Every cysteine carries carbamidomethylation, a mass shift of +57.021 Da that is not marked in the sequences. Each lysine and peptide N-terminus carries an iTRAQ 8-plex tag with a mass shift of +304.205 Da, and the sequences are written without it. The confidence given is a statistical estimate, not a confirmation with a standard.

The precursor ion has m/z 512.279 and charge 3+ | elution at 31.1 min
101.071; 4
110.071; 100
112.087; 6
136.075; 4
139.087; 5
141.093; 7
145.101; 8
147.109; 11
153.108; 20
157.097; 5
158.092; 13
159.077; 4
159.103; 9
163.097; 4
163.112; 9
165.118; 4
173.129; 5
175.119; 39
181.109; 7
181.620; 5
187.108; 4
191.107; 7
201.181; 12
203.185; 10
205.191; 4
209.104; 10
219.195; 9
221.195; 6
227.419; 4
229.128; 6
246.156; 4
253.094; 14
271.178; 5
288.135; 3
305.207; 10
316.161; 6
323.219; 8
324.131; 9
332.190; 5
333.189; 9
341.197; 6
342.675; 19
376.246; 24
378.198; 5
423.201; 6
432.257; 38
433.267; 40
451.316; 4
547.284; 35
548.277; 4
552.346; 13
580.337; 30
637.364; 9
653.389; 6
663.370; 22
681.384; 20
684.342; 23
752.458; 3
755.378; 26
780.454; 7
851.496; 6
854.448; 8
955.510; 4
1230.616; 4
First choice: AGFTVAHDVSAR (prob. 99%)
Modified residues: only the fixed ones
Elemental formula: C60[13C]7H107N20[15N]O20
Matched intensity: 72%
Observed mass: 1533.815 Da
Stretches of unproven order: none
Fragment matches:
imm. H 110.071
b2 433.267
y1 175.119
y4 432.257
y5 547.284
b3 580.337
y7 755.378
b1 376.246
y6 684.342
b4-H2O 663.370
b4 681.384
y6 2+ 342.675
HD internal 253.094
a3 552.346
y1-NH3 158.092
AH internal 209.104
y3 333.189
AHD internal 324.131
y8 854.448
AH-CO internal 181.109
b5 780.454
y2-NH3 229.128
y3-NH3 316.161
a4 653.389
VAHD internal 423.201
imm. R-NH3 112.087
b6 851.496
y7 2+ 378.198
y2 246.156
SA internal 159.077
VS internal 187.108
a5 752.458

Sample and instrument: Sample: Capra hircus. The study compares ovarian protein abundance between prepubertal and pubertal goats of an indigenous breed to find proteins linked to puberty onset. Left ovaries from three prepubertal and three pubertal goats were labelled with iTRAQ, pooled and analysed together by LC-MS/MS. Experimental condition: strain: Anhui white goat; material: ovary; itraq mix: prepubertal and pubertal ovaries. Proteins were proteolysed with trypsin. What were the spectra measured on? Q Exactive HF.